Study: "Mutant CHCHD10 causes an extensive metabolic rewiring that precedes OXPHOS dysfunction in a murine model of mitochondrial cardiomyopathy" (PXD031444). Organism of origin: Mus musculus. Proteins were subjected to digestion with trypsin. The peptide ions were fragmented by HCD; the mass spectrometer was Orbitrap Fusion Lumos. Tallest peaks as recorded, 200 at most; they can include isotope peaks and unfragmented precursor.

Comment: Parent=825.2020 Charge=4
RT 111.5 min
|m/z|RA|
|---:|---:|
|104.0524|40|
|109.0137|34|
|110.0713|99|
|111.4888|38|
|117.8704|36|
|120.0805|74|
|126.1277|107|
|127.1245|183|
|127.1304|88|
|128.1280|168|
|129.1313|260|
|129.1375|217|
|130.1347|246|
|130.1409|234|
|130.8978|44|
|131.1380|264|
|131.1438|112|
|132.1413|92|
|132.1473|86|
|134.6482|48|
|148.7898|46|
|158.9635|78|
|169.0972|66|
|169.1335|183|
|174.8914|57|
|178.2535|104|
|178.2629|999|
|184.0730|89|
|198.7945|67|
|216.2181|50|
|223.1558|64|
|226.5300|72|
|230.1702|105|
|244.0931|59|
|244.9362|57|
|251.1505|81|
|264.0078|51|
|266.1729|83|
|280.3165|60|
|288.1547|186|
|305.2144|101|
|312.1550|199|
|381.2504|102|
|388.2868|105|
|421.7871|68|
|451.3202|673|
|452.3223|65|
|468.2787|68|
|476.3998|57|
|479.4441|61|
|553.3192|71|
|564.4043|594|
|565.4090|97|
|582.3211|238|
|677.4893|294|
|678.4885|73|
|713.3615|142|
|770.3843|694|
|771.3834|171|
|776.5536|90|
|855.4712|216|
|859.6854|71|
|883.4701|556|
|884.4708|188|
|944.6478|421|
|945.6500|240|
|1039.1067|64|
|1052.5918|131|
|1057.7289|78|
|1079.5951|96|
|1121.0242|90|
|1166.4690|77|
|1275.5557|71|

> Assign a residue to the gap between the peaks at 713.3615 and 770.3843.
A residue mass of 57.0215, that of glycine (G), matches the observed gap of 57.0228.

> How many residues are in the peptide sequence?
23 amino acid residues.

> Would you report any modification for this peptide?
Reportable modification: yes; a TMTpro tag on the N-terminus and a TMTpro tag on K23.

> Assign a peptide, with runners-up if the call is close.
1. [TMTpro]-YNMGLPVDFDQYNELHLPAVILK[TMTpro] - 0.99

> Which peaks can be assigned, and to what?
104.0524 is M immonium, 110.0713 is H immonium, 120.0805 is F immonium, 126.1277 is tag reporter, 127.1245 is tag reporter, 127.1304 is tag reporter, 128.1280 is tag reporter, 129.1313 is tag reporter, 129.1375 is tag reporter, 130.1347 is tag reporter, 130.1409 is tag reporter, 131.1380 is tag reporter, 131.1438 is tag reporter, 132.1413 is tag reporter, 132.1473 is tag reporter, 169.0972 is int. PA, 223.1558 is int. LH-CO, 244.0931 is int. DQ, 251.1505 is int. LH, 305.2144 is intact tag, 312.1550 is int. PVD, 381.2504 is int. LPAV, 451.3202 is y1, 452.3223 is y1 13C, 468.2787 is b1, 564.4043 is y2, 565.4090 is y2 13C, 582.3211 is b2, 677.4893 is y3, 678.4885 is y3 13C, 713.3615 is b3, 770.3843 is b4, 771.3834 is b4 13C, 776.5536 is y4, 855.4712 is a5, 883.4701 is b5, 884.4708 is b5 13C, 944.6478 is y6, 945.6500 is y6 13C, 1052.5918 is y15++, 1057.7289 is y7, 1079.5951 is b7, 1121.0242 is b16++

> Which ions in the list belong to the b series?
b1, b2, b3, b4, b5, b7 and b16.

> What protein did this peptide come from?
Rho GTPase-activating protein 1 (Arhgap1, Q5FWK3), residues 297 to 319.

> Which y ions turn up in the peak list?
y1, y2, y3, y4, y6, y7 and y15.